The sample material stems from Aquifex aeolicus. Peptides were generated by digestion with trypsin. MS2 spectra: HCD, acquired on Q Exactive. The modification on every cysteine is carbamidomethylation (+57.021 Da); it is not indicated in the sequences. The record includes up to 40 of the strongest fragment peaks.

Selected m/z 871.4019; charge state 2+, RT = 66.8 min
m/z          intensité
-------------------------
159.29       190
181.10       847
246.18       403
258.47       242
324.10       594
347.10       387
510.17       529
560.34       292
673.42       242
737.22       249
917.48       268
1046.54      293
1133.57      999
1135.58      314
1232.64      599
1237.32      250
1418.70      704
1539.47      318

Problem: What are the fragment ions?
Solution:
y2: 246.18
b2: 324.10
CGE internal: 347.10
b4: 510.17
y5: 560.34
y6: 673.42
y9: 1046.54
y10: 1133.57
y11: 1232.64
y13: 1418.70

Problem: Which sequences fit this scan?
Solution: YCGEVSEEDIGKEVK 99%

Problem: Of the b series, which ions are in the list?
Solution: b2 and b4.

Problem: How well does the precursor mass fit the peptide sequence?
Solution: A theoretical m/z of 871.4011 puts the error at +0.9 ppm.

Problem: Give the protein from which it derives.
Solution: Aspartate--tRNA(Asp/Asn) ligase (aspS, O67589), residues 13 to 27.

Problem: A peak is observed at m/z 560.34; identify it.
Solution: It is y5 at m/z 560.34: the last 5 residues (GKEVK), charge 1+.